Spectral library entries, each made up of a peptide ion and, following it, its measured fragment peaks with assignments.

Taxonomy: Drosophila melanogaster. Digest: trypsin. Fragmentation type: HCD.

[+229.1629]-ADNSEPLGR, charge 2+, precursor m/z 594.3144
    100.051,7
    102.055,11 "imm(E)"
    112.087,14 "imm(R-NH3)"
    115.087,15
    116.071,15
    157.108,4 "y(1)-H2O+"
    158.092,25 "y(1)-NH3+"
    172.108,15
    175.119,68 "y(1)+"
    176.160,5
    183.149,60 "internal PL-CO"
    186.153,5
    188.160,15
    190.119,4
    198.088,5
    202.083,5 "internal NS"
    209.092,4 "internal EP-H2O"
    211.144,32 "internal PL"
    213.091,11
    213.098,5
    215.114,20 "y(2)-NH3+"
    217.082,4 "internal SE"
    227.103,4 "internal EP"
    230.077,9 "internal DN"
    230.170,64 "tag ion"
    230.177,5
    232.141,14 "y(2)+"
    268.166,11 "internal PLG"
    273.212,13 "a(1)+"
    285.192,14
    286.177,6
    295.161,4
    299.098,4
    301.207,20 "b(1)+"
    312.166,5
    318.234,4
    328.198,9 "y(3)-NH3+"
    345.225,4 "y(3)+"
    382.245,17
    408.224,5
    416.234,45 "b(2)+"
    424.266,8 "y(4)-H2O+"
    425.251,36 "y(4)-NH3+"
    442.277,100 "y(4)+"
    502.283,7 "a(3)+"
    530.277,34 "b(3)+"
    571.320,10 "y(5)+"
    589.314,23 "a(4)+"
    599.299,15 "b(4)-H2O+"
    617.310,40 "b(4)+"
    658.353,7 "y(6)+"
    700.347,5
    718.357,40 "a(5)+"
    746.352,63 "b(5)+"
    755.367,10 "y(7)-NH3+"
    772.395,33 "y(7)+"
    843.404,5 "b(6)+"
    887.423,6 "y(8)+"
    958.458,4
    1012.473,4
    1013.470,4
    1029.496,18
    1030.495,19
    1033.503,9
Conf.: confident, 99%

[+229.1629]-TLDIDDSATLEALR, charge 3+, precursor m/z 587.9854
    106.103,6
    120.081,23
    120.721,5
    136.076,5
    138.583,5
    143.118,6
    156.113,6
    157.061,8
    157.133,10
    158.045,14
    158.093,15 "y(1)-NH3+"
    173.092,4
    175.119,43 "y(1)+"
    176.160,7
    183.113,8
    184.097,4
    185.056,9
    187.144,26
    188.160,5
    197.129,6
    201.087,6
    201.124,8
    203.066,9
    213.746,5
    213.752,16
    215.066,23
    215.139,15
    229.118,6
    230.170,58 "tag ion"
    230.177,5
    231.061,6
    240.098,5
    243.134,8
    247.129,6
    248.181,6
    248.187,5
    271.176,10 "y(2)-NH3+"
    284.088,15
    288.203,6 "y(2)+"
    300.083,5
    302.098,6
    303.223,6 "a(1)+"
    314.171,6 "internal LEA"
    331.217,19 "b(1)+"
    342.214,8 "y(3)-NH3+"
    353.109,29
    359.240,11 "y(3)+"
    371.120,19
    376.275,43
    444.301,15 "b(2)+"
    488.283,26 "y(4)+"
    489.359,14
    518.278,5
    559.329,100 "b(3)+"
    560.397,12
    561.400,14
    601.366,12 "y(5)+"
    632.365,7
    672.413,12 "b(4)+"
    673.480,7
    702.414,15 "y(6)+"
    773.452,6 "y(7)+"
    787.439,12 "b(5)+"
    902.466,11 "b(6)+"
Conf.: confident, 99%